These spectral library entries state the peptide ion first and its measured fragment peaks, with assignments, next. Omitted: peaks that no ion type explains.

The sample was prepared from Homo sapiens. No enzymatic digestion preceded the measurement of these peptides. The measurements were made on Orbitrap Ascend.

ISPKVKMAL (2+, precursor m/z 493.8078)
132.102 2 y1
173.129 8 a2
201.124 6 b2
203.139 3 y2
226.155 5 int PK
325.224 1 int PKV
428.260 2 b8(2+)
462.277 3 y4
561.344 7 y5
584.359 2 int PKVKM
655.396 9 int PKVKMA
689.439 7 y6
786.492 100 y7
855.510 1 b8
873.523 35 y8
986.607 45 prec
Chance of being right: 0.99